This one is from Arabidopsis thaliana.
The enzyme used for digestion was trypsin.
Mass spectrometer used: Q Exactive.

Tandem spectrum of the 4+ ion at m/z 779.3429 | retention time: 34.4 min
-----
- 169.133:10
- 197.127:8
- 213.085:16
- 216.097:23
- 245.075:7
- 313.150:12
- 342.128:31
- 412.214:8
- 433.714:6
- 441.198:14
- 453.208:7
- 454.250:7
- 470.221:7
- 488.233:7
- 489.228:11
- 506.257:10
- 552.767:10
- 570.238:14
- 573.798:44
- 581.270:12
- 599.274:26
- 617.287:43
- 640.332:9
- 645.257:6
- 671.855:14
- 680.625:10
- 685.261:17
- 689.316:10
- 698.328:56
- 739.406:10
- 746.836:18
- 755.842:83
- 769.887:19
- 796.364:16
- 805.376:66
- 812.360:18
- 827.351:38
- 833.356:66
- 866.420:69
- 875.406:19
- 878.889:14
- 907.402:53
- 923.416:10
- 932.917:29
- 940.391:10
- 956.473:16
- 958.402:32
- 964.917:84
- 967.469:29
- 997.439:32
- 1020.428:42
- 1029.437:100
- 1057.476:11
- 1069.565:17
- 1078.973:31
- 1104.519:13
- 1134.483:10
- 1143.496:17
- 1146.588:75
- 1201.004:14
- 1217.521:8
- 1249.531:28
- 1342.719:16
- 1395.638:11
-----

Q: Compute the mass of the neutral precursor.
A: Result 3113.342 Da; calc: (m/z − 1.00728) × 4.

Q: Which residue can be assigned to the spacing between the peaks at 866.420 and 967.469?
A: Peak-to-peak difference 101.049; matches threonine (T), residue mass 101.048.

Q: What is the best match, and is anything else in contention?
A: VGSSSAQPDEVEDGM(ox)VDGSFHTPEWHAAR
Confidence: near certain, 99%

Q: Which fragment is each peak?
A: 213.085: int PD, 245.075: int DE, 313.150: b4-H2O, 342.128: int PDE, 433.714: y7²⁺, 441.198: int PDEV, 454.250: y4, 489.228: b6, 552.767: y9²⁺, 570.238: int PDEVE, 599.274: b7-H2O, 617.287: b7, 640.332: y5, 685.261: int PDEVED, 689.316: y12-H2O²⁺, 698.328: y12²⁺, 746.836: y13-H2O²⁺, 755.842: y13²⁺, 796.364: y14-H2O²⁺, 805.376: y14²⁺, 833.356: y22³⁺, 866.420: y7, 875.406: y16-CH4SO²⁺, 878.889: y15²⁺, 907.402: y16²⁺, 932.917: y17-CH4SO²⁺, 940.391: b10-H2O, 958.402: b10, 964.917: y17²⁺, 967.469: y8, 997.439: y18-CH4SO²⁺, 1020.428: y18-H2O²⁺, 1029.437: y18²⁺, 1057.476: b11, 1078.973: y19²⁺, 1104.519: y9, 1134.483: y20-H2O²⁺, 1143.496: y20²⁺, 1201.004: y21²⁺, 1249.531: y22²⁺, 1395.638: y12

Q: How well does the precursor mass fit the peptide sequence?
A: Calculation gives m/z 779.3428, hence an error of +0.1 ppm.

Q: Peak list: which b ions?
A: b6, b7, b10 and b11.